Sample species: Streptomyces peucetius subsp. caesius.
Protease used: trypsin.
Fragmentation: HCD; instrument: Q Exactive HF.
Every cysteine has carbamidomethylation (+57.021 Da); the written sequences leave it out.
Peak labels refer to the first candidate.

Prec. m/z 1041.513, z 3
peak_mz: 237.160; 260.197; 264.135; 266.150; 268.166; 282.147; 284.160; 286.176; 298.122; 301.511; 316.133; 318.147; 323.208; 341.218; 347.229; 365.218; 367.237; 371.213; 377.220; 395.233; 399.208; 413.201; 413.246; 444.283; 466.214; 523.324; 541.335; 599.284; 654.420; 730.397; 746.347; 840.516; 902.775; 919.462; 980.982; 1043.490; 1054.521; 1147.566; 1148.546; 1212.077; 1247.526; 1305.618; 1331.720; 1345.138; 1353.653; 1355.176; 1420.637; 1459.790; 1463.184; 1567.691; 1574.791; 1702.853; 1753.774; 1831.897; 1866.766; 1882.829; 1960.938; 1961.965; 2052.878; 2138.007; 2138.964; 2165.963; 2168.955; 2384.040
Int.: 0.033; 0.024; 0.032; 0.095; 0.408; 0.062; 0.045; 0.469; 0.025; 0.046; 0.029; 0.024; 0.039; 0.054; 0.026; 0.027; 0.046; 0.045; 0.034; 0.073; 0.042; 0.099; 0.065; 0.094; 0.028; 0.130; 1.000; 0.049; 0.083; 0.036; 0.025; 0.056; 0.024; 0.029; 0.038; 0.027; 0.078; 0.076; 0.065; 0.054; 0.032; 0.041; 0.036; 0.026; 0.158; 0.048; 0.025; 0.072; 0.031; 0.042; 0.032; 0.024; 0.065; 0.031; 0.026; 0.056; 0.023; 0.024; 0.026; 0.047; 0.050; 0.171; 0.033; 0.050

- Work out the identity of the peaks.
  {"260.197": "y2 +LK", "347.229": "y3 +S", "444.283": "y4 +P", "541.335": "y5 +P", "654.420": "y6 +L", "840.516": "y8 +SV", "1331.720": "y12", "1459.790": "y13 +Q", "730.397": "y13++", "1574.791": "y14 +D", "1702.853": "y15 +Q", "1831.897": "y16 +E", "1960.938": "y17 +E", "980.982": "y17++", "1054.521": "y18++ +F", "1147.566": "y19++ +W", "1212.077": "y20++ +E", "1353.653": "y23++ +PSV", "286.176": "b3 +VVS", "1420.637": "b12", "523.324": "y5-H2O", "1345.138": "y23-NH3++", "268.166": "b3-H2O", "399.208": "b4-H2O", "266.150": "internal PSV-H2O", "284.160": "internal PSV", "298.122": "internal SMP-H2O", "316.133": "internal SMP", "318.147": "internal VSM", "413.201": "internal PSVE", "599.284": "internal PSVEW", "746.347": "internal PSVEWF"}

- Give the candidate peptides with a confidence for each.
  VVSMPSVEWFEEQDQGYRDSVLPPSLK
Confidence: 0.99
Runners-up: none

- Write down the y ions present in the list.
  y2, y3, y4, y5, y6, y8, y12, y13, y14, y15, y16, y17, y18, y19, y20 and y23.

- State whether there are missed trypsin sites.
  Cleavage was missed after R18, for a total of 1.

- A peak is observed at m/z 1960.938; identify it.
  Assignment for m/z 1960.938: y17, i.e. the last 17 residues (EEQDQGYRDSVLPPSLK), charge 1+.